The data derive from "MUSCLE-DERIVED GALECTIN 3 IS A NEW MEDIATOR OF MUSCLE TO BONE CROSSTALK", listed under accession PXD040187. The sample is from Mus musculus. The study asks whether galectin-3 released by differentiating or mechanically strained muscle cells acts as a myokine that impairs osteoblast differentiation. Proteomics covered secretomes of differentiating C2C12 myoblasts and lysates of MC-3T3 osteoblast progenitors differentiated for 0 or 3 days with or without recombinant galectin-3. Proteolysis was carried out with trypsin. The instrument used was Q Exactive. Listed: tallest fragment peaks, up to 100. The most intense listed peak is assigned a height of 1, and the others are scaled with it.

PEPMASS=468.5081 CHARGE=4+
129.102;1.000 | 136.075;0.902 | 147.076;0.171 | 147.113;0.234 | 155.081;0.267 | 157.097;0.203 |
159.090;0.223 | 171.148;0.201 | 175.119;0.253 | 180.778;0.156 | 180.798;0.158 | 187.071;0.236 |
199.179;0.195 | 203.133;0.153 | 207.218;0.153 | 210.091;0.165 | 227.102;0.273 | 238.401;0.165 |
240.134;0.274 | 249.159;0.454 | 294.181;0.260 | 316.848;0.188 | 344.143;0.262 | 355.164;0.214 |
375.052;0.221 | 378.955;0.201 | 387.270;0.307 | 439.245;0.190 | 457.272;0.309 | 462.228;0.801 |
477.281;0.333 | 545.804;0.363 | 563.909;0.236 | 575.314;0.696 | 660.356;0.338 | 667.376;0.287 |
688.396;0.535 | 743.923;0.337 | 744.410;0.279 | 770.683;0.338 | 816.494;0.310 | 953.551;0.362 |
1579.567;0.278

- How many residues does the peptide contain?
  A total of 17 residues.

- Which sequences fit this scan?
  1. EGVVGPELHHKLLSAER	99%

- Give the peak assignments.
  y(1): 175.119
b(2): 187.071
y(4): 462.228
y(8)^2: 477.281
y(9)^2: 545.804
y(5): 575.314
y(6): 688.396
y(13)^2: 743.923
y(7): 816.494
y(8): 953.551

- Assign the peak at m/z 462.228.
  The ion observed at m/z 462.228 is y(4). It represents the last 4 residues (SAER), charge 1+.

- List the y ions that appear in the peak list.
  y1, y4, y5, y6, y7, y8, y9 and y13.

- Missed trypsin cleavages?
  The number of missed sites is 1: after K11.

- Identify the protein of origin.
  Plectin (Plec, Q9QXS1), residues 2900 to 2916.